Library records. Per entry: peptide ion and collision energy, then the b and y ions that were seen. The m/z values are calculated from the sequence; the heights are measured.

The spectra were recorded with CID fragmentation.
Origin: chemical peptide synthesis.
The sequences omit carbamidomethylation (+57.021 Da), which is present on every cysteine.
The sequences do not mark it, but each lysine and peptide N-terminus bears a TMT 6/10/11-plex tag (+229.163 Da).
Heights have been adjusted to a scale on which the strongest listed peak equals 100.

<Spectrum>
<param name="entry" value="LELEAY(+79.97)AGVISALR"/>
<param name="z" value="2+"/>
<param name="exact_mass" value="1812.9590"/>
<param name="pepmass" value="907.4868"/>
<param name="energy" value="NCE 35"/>
<Mz>1639.855 1526.771 1471.719 1455.733 1368.701 1342.677 1255.617 1229.593 1156.549 1100.550 1099.527 1029.513 1028.490 786.483 785.461 736.363 715.446 714.424 671.842 658.425 615.300 585.381 559.356 550.779 515.260 472.297 446.272 359.240 343.254 288.203</Mz>
<i>20 3 26 11 36 49 46 22 35 66 37 39 28 62 52 34 52 100 17 21 17 45 44 6 7 72 34 13 37 8</i>
<assignment>"b13" "b12" "y13" "b11" "b10" "y12" "b9" "y11" "b8" "y10" "b7" "y9" "b6" "y8" "b5" "y13++" "y7" "b4" "y12++" "y6" "y11++" "b3" "y5" "y10++" "y9++" "b2" "y4" "y3" "b1" "y2"</assignment>
</Spectrum>

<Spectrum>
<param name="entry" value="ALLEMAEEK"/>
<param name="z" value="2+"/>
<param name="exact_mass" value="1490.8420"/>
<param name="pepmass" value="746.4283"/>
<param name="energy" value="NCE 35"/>
<Mz>1191.649 1116.581 1078.565 987.538 965.481 858.496 836.439 787.459 705.398 656.418 634.361 527.375 505.318 483.244 414.291 376.276 301.207</Mz>
<i>52 49 77 61 91 49 98 56 68 100 41 59 59 1 71 45 45</i>
<assignment>"y8" "b8" "y7" "b7" "y6" "b6" "y5" "b5" "y4" "b4" "y3" "b3" "y2" "y6++" "b2" "y1" "b1"</assignment>
</Spectrum>

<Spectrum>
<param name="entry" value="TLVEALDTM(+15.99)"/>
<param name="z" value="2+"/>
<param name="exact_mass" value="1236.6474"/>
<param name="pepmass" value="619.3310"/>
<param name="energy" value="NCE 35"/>
<Mz>1072.609 971.561 907.444 856.534 794.360 743.450 695.292 672.413 566.249 543.370 495.212 444.302 382.128 331.218 267.101</Mz>
<i>54 49 2 100 2 29 11 19 15 18 14 3 36 1 22</i>
<assignment>"b8" "b7" "y8" "b6" "y7" "b5" "y6" "b4" "y5" "b3" "y4" "b2" "y3" "b1" "y2"</assignment>
</Spectrum>

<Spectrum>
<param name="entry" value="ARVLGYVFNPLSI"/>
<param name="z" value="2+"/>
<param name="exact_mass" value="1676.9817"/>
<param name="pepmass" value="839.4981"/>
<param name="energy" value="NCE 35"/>
<Mz>1459.862 1377.789 1249.725 1221.688 1135.682 1122.619 1009.535 988.614 889.546 789.451 773.951 730.435 726.482 690.382 689.398 673.893 669.461 625.366 568.345 556.377 543.314 494.811 457.308 445.276 429.271 332.218 301.207</Mz>
<i>1 1 28 3 15 1 2 12 7 8 100 75 19 7 5 49 10 69 8 4 4 5 3 1 8 2 2</i>
<assignment>"b11" "y12" "b9" "y11" "b8" "y10" "y9" "b7" "b6" "y7" "b12++" "b11++" "b5" "y6" "y12++" "b10++" "b4" "b9++" "b8++" "b3" "y5" "b7++" "b2" "b6++" "y4" "y3" "b1"</assignment>
</Spectrum>

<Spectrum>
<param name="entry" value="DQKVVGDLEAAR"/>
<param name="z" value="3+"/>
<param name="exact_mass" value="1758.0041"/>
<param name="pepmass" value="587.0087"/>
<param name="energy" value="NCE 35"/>
<Mz>929.505 830.437 792.953 757.435 731.368 721.916 707.914 674.347 657.395 643.885 600.853 559.320 543.340 514.829 473.256 465.295 446.236 415.760 345.197 317.193 175.119</Mz>
<i>3 8 24 28 13 34 43 2 14 4 100 44 4 23 2 26 1 11 19 16 3</i>
<assignment>"y9" "y8" "b11++" "b10++" "y7" "b9++" "y11++" "y6" "b8++" "y10++" "b7++" "y5" "b6++" "b5++" "b2" "b4++" "y4" "b3++" "b1" "y3" "y1"</assignment>
</Spectrum>

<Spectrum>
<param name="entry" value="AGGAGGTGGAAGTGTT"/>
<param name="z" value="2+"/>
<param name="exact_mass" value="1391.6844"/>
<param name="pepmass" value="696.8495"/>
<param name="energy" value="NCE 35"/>
<Mz>1172.586 1115.564 1092.492 1014.517 957.495 907.412 886.458 850.390 815.421 793.369 758.399 701.378 635.299 600.330 578.278 543.309 507.241 486.287 436.204 415.250 379.182 358.229 301.207 278.135</Mz>
<i>10 39 4 24 100 9 62 3 10 4 9 10 5 6 42 5 29 13 20 3 4 1 4 3</i>
<assignment>"b14" "b13" "y15" "b12" "b11" "y12" "b10" "y11" "b9" "y10" "b8" "b7" "y8" "b6" "y7" "b5" "y6" "b4" "y5" "b3" "y4" "b2" "b1" "y3"</assignment>
</Spectrum>

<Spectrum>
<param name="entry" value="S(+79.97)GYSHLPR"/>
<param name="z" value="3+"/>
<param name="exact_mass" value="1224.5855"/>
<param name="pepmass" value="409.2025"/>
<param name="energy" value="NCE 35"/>
<Mz>617.253 526.244 522.315 477.718 421.176 397.169 386.709 385.256 305.177 272.172 261.661 175.119</Mz>
<i>100 2 2 2 2 3 3 7 3 5 4 2</i>
<assignment>"b3" "b7++" "y4" "b6++" "b5++" "b1" "y6++" "y3" "y5++" "y2" "y4++" "y1"</assignment>
</Spectrum>

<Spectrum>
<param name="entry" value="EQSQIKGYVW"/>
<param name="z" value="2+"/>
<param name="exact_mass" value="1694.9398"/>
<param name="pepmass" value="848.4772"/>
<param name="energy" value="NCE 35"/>
<Mz>1392.789 1337.741 1209.683 1172.704 1122.651 994.592 881.508 815.446 746.432 702.362 696.898 669.374 615.366 605.345 586.856 574.303 561.829 487.271 359.213 304.166</Mz>
<i>1 6 4 1 3 5 8 28 79 8 100 2 11 1 11 4 2 3 8 1</i>
<assignment>"b8" "y9" "y8" "b6" "y7" "y6" "y5" "b5" "b9++" "b4" "b8++" "y9++" "b7++" "y8++" "b6++" "b3" "y7++" "b2" "b1" "y2"</assignment>
</Spectrum>

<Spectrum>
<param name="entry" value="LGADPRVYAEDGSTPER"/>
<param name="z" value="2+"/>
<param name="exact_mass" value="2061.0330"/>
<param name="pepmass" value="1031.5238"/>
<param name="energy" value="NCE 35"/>
<Mz>1887.929 1662.772 1476.708 1416.732 1301.705 1172.662 1124.485 961.422 944.468 938.562 890.385 879.947 860.400 839.494 831.420 780.896 761.342 738.857 708.870 646.315 586.340 471.313 401.214 400.276 343.254</Mz>
<i>3 1 82 20 2 1 1 2 3 2 1 1 2 2 18 9 5 97 2 29 100 4 2 2 2</i>
<assignment>"b16" "y15" "y13" "b11" "b10" "b9" "y10" "y9" "b16++" "b7" "y8" "b15++" "y16++" "b6" "b14++" "b13++" "y7" "y13++" "b11++" "y6" "b4" "b3" "y3" "b2" "b1"</assignment>
</Spectrum>

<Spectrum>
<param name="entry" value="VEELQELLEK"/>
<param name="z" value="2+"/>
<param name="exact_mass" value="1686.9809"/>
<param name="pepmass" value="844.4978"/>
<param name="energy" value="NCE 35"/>
<Mz>1359.757 1312.720 1230.714 1183.677 1101.672 1070.593 988.588 957.509 860.529 828.466 731.486 700.408 618.402 587.324 505.318 458.281 430.768 376.276 329.239</Mz>
<i>83 81 53 64 70 90 60 100 44 51 81 60 72 87 59 54 8 77 30</i>
<assignment>"y9" "b9" "y8" "b8" "y7" "b7" "y6" "b6" "y5" "b5" "y4" "b4" "y3" "b3" "y2" "b2" "y5++" "y1" "b1"</assignment>
</Spectrum>

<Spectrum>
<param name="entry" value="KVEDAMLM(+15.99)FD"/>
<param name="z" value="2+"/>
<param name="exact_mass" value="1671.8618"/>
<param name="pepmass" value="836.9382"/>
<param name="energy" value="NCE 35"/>
<Mz>1392.763 1245.728 1132.644 1001.603 930.566 815.539 770.419 743.310 696.885 686.497 623.367 587.428 566.825 541.233 501.305 428.149 281.113</Mz>
<i>2 17 18 8 26 7 24 4 100 3 74 5 43 2 17 4 1</i>
<assignment>"b8" "b7" "b6" "b5" "b4" "b3" "b9++" "y6" "b8++" "b2" "b7++" "b1" "b6++" "y4" "b5++" "y3" "y2"</assignment>
</Spectrum>

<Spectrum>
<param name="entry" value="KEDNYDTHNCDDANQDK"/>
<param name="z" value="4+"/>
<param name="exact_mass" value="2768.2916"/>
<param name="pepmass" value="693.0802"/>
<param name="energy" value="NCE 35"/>
<Mz>1308.569 1223.631 1194.526 1075.976 1034.495 1018.955 983.436 969.908 925.923 919.468 831.498 804.441 798.682 788.394 773.841 760.339 733.404 731.372 728.298 723.317 717.653 716.471 685.283 679.639 662.843 655.960 654.788 646.941 619.361 617.617 612.319 597.767 587.428 579.275 554.806 525.932 516.230 491.303 487.917 482.547 473.274 416.252 402.724 376.276 367.206 358.739 310.184</Mz>
<i>2 1 3 5 5 8 7 6 4 10 3 15 23 10 42 32 19 23 2 13 48 8 27 55 19 100 5 4 24 27 83 3 3 15 1 19 1 29 5 2 6 14 1 37 4 4 1</i>
<assignment>"y9" "b6" "y8" "b14++" "y7" "b13++" "b12++" "y14++" "b11++" "y6" "b3" "y5" "b16+++" "b9++" "y11++" "b15+++" "y4" "b8++" "y16+++" "y10++" "b14+++" "b2" "y15+++" "b13+++" "b7++" "b12+++" "y9++" "y14+++" "y3" "b11+++" "b6++" "y8++" "b1" "b10+++" "b5++" "b9+++" "y11+++" "y2" "b8+++" "y10+++" "b4++" "b3++" "y5++" "y1" "y4++" "b2++" "y3++"</assignment>
</Spectrum>

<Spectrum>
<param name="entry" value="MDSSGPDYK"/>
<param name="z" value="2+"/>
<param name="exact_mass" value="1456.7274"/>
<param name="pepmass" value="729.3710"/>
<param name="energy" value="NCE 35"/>
<Mz>1097.531 1082.466 982.504 919.403 895.472 808.440 751.419 707.323 654.366 650.302 563.270 539.339 476.238 376.276 361.211</Mz>
<i>10 5 39 93 9 14 9 15 2 13 8 100 47 9 6</i>
<assignment>"y8" "b8" "y7" "b7" "y6" "y5" "y4" "b5" "y3" "b4" "b3" "y2" "b2" "y1" "b1"</assignment>
</Spectrum>